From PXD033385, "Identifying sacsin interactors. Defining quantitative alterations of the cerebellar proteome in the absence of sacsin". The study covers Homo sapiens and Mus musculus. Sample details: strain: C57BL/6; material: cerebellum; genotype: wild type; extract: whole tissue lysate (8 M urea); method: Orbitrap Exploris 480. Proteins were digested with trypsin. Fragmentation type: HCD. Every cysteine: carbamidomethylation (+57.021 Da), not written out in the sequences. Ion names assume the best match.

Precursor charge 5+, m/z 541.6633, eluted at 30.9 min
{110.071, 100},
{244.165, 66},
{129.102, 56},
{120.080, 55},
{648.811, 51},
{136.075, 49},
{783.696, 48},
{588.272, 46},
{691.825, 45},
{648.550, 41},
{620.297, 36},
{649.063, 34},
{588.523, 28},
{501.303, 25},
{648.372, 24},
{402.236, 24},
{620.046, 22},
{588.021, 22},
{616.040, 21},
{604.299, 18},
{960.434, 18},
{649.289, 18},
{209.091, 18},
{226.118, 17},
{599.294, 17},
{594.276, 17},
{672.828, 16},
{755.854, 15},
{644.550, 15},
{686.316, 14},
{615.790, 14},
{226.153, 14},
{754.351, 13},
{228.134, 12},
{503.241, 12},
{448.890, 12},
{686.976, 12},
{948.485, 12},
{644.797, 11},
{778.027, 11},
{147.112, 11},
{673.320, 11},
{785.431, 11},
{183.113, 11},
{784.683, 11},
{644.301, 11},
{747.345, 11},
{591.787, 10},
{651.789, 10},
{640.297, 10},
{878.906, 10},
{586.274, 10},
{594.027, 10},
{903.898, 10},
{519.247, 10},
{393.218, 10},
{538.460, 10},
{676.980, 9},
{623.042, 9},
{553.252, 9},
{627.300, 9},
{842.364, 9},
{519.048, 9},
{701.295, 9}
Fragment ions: 147.112 is y1, 244.165 is y2, 402.236 is y4, 501.303 is y5, 648.372 is y6, 785.431 is y7, 393.218 is y7++, 948.485 is y8, 604.299 is y10++, 672.828 is y11++, 448.890 is y11+++, 754.351 is y12++, 503.241 is y12+++, 594.276 is y15+++, 783.696 is y20+++, 519.048 is y22^5, 228.134 is b2, 599.294 is b11++, 553.252 is b14+++, 878.906 is b15++, 586.274 is b15+++, 960.434 is b16++, 686.316 is b17+++, 129.102 is y1-H2O, 226.153 is y2-H2O, 110.071 is Imm-H, 120.080 is Imm-F, 136.075 is Imm-Y, 519.247 is y22^5 M+1
First choice: INKPRAEDSGEYHCVYHFVSAPK
Confidence: 99%
Modified residues: only the fixed ones | Molecular formula: C120H178N34O36S | Precursor mass error: -2.3 ppm | Share of listed intensity explained: 52% | Bonds covered: 15 of 22 | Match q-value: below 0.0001